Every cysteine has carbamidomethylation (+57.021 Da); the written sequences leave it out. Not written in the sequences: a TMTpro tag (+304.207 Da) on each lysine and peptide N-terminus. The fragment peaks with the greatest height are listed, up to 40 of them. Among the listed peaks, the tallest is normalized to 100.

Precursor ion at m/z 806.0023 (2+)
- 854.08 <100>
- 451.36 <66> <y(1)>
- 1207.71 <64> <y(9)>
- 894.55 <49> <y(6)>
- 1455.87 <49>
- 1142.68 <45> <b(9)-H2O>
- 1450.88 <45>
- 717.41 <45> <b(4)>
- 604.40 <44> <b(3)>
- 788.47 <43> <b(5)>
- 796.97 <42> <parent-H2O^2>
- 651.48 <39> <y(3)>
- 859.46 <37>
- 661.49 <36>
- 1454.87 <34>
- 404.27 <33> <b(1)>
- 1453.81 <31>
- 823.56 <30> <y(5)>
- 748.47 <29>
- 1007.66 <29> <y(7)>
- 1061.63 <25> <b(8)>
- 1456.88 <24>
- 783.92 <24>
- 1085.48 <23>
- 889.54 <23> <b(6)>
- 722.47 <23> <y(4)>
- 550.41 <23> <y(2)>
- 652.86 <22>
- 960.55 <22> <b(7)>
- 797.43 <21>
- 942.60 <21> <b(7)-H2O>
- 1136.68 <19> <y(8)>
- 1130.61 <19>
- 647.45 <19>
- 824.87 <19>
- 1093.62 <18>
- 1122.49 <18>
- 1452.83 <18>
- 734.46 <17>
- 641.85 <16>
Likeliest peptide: VAEIATATVK - 65%; alternatively VAELATATVK - 30%
These differ only by I and L, which have the same mass.
Measured neutral mass: 1609.990 Da

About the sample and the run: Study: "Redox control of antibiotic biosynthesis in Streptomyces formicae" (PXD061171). The sample was sourced from Streptomyces formicae. Experimental condition: material: whole-cell biomass; medium: SFM agar; time: 5 days growth. The digestion used trypsin. The peptide ions were fragmented by CID; the mass spectrometer was Orbitrap Eclipse. Fragments were measured at unit resolution, so match them within 0.5 m/z.